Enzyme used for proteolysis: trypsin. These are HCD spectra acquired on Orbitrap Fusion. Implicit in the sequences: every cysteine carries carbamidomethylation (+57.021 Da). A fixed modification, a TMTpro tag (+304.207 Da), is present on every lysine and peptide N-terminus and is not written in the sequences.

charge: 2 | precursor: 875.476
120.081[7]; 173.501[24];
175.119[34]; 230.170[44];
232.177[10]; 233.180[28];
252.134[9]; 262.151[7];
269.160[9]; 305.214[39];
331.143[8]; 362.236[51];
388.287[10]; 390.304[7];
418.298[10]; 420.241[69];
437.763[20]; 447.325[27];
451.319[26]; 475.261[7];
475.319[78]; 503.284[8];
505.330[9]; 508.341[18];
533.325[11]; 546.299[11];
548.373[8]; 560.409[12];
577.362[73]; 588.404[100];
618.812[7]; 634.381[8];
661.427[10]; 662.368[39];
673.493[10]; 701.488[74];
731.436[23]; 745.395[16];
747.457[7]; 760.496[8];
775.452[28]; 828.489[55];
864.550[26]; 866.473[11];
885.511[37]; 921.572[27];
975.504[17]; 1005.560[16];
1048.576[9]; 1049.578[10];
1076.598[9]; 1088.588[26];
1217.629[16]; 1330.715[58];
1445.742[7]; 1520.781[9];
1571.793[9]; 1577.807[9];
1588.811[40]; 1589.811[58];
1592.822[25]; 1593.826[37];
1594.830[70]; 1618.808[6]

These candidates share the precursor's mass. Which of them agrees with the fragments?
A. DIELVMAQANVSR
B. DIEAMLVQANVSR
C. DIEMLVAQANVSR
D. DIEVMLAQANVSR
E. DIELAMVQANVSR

A - DIELVMAQANVSR.

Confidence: high
Fragment matches:
ion	m/z
y1+	175.12
y2+	262.15
y4+	475.26
y5+	546.30
y7+	745.40
y9+	975.50
y10+	1088.59
y11+	1217.63
y12+	1330.72
b1+	420.24
b2+	533.33
b3+	662.37
b4+	775.45
b6+	1005.56
b7+	1076.60
a2+	505.33
a4+	747.46
precursor-H2O++	866.47
int. MAQ	331.14
intact tag	305.21